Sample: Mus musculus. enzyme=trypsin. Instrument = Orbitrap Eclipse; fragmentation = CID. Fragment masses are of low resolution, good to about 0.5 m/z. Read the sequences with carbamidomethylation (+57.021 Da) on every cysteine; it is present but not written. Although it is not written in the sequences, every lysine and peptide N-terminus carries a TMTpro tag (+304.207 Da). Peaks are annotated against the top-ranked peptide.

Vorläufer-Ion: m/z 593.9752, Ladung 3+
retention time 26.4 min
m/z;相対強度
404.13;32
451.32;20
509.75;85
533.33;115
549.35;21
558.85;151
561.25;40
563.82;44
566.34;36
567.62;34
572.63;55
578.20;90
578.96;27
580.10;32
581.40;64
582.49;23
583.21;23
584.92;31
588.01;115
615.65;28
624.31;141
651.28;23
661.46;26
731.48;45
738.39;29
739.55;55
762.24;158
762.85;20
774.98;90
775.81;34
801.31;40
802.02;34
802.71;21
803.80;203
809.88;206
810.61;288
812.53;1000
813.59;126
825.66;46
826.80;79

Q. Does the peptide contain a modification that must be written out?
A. No, nothing to report.

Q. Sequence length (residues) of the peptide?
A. 13 amino acid residues.

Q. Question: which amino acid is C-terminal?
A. Residue: arginine (R).

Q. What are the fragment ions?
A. 404.13 is b1 | 509.75 is b6 2+ | 533.33 is b2 | 566.34 is y5 | 588.01 is precursor-H2O 3+ | 624.31 is y11 2+ | 651.28 is b9 2+ | 661.46 is b3 | 731.48 is b10 2+ | 762.24 is y7 | 774.98 is b11 2+ | 803.80 is b12 2+

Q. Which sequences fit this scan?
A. VEQNSRPVSCSGR
Certainty: secure, 99%

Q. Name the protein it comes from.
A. Actin nucleation-promoting factor WASL (Wasl, Q91YD9), residues 418 to 430.